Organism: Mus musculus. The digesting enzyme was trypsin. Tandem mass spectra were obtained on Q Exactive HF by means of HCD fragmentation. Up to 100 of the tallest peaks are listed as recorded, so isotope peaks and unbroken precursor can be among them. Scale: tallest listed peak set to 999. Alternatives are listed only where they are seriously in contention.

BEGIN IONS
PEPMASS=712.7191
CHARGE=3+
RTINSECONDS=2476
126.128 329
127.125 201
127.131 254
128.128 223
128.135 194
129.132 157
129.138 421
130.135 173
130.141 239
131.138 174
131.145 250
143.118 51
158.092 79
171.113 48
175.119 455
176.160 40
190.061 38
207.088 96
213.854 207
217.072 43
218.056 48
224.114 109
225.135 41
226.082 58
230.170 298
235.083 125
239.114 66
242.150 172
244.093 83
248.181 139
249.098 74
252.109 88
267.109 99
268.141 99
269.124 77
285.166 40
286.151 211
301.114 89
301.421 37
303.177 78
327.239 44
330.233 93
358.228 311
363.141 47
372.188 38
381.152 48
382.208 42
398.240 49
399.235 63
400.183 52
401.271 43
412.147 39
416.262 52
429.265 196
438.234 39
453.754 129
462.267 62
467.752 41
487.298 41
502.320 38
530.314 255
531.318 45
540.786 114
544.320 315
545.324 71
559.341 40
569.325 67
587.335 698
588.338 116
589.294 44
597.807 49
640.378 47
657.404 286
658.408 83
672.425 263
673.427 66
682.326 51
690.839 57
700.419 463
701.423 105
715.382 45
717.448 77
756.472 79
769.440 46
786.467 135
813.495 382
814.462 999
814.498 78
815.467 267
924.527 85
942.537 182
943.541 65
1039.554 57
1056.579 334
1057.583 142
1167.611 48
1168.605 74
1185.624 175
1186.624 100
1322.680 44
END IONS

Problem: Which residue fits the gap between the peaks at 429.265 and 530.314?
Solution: The distance between the peaks is 101.049, which fits the residue mass of threonine (T), 101.048.

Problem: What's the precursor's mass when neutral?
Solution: 2135.135 Da, i.e. (m/z − 1.00728) × 3.

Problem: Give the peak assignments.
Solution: 175.119 -> y1 +R; 303.177 -> y2 +Q; 416.262 -> y3 +I; 487.298 -> y4 +A; 544.320 -> y5 +G; 657.404 -> y6 +L; 756.472 -> y7 +V; 813.495 -> y8 +G; 942.537 -> y9 +E; 1056.579 -> y10 +N; 1185.624 -> y11 +E; 1322.680 -> y12 +H; 358.228 -> b1 +[TMT6plex]-Q; 429.265 -> b2 +A; 530.314 -> b3 +T; 587.335 -> b4 +G; 700.419 -> b5 +I; 814.462 -> b6 +N; 540.786 -> b8²⁺ +HE; 597.807 -> b9²⁺ +N; 690.839 -> b11²⁺ +EG; 158.092 -> y1-NH3; 285.166 -> y2-H2O; 286.151 -> y2-NH3; 399.235 -> y3-NH3; 640.378 -> y6-NH3; 924.527 -> y9-H2O; 1039.554 -> y10-NH3; 1167.611 -> y11-H2O; 1168.605 -> y11-NH3; 569.325 -> b4-H2O; 467.752 -> b7-NH3²⁺; 589.294 -> b9-NH3²⁺; 682.326 -> b11-NH3²⁺; 330.233 -> a1; 401.271 -> a2; 502.320 -> a3; 559.341 -> a4; 672.425 -> a5; 786.467 -> a6; 143.118 -> int(GI-CO); 171.113 -> int(GI); 224.114 -> int(NH-CO); 226.082 -> int(EN-H2O); 239.114 -> int(HE-CO); 242.150 -> int(IQ); 244.093 -> int(EN); 249.098 -> int(HE-H2O); 252.109 -> int(NH); 267.109 -> int(HE); 301.114 -> int(NEG); 363.141 -> int(NHE-H2O); 381.152 -> int(NHE); 400.183 -> int(NEGV); 230.170 -> cleaved tag; 126.128 -> reporter; 127.125 -> reporter; 127.131 -> reporter; 128.128 -> reporter; 128.135 -> reporter; 129.132 -> reporter; 129.138 -> reporter; 130.135 -> reporter; 130.141 -> reporter; 131.138 -> reporter; 131.145 -> reporter; 531.318 -> b3 M+1; 545.324 -> y5 M+1; 588.338 -> b4 M+1; 658.408 -> y6 M+1; 673.427 -> a5 M+1; 701.423 -> b5 M+1; 814.498 -> y8 M+1; 815.467 -> b6 M+1; 943.541 -> y9 M+1; 1057.583 -> y10 M+1; 1186.624 -> y11 M+1

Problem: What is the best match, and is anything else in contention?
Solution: [TMT6plex]-QATGINHENEGVLGAIQR, probability 99%

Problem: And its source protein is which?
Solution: Laminin subunit alpha-3 (Lama3, Q61789), residues 2048 to 2065.

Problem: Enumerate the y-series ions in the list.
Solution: y1, y2, y3, y4, y5, y6, y7, y8, y9, y10, y11 and y12.

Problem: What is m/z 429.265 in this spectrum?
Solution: The identity of the m/z 429.265 peak is b2: the first 2 residues (QA), charge 1+.